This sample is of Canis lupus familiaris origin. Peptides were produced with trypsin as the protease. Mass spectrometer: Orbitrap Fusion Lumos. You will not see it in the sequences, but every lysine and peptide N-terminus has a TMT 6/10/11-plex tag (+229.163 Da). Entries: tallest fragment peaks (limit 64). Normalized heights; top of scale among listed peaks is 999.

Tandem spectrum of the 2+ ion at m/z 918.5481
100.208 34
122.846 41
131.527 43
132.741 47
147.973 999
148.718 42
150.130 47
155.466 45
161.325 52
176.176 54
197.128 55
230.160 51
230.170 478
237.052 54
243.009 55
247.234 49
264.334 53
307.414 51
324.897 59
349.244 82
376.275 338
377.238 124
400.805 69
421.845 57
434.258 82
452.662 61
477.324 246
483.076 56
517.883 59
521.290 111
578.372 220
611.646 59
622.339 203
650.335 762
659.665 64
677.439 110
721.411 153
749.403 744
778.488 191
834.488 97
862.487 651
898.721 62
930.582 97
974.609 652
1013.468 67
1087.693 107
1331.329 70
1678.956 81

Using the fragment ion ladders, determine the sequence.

Precursor m/z 918.5481, charge 2+, neutral mass 1835.082 Da.

y series from the C-terminal end, starting value H2O + H+ (19.018):
y1 376.275: +357.257 = K(+229.16)
y2 477.324: +101.049 = T
y3 578.372: +101.048 = T
y4 677.439: +99.067 = V
y5 778.488: +101.049 = T
y7 974.609: +196.121 = possibly P + V
y8 1087.693: +113.084 = L/I
From the last y ion to the whole peptide (MH+): 748.40 = residues not identified by this step

b ladder, starting at 1.007 for a proton, read from the N-terminus:
b1 377.238: +376.231 = F with the terminal +229.16
b2 434.258: +57.020 = G
b3 521.290: +87.032 = S
b4 650.335: +129.045 = E
b5 749.403: +99.068 = V
b6 862.487: +113.084 = L/I

These steps get as far as FGSEVL(196.121 Da)TVTTK, leaving the gaps open. I and L are not distinguished.

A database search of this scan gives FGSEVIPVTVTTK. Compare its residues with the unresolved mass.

- PV: calculated 196.121, observed 196.121
The peptide's calculated mass is 1835.081 Da.

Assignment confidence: confident
Peak annotations:
376.275  y1
477.324  y2
578.372  y3
677.439  y4
778.488  y5
974.609  y7
1087.693  y8
377.238  b1
434.258  b2
521.290  b3
650.335  b4
749.403  b5
862.487  b6
349.244  a1
622.339  a4
721.411  a5
834.488  a6
197.128  int PV
230.170  cleaved tag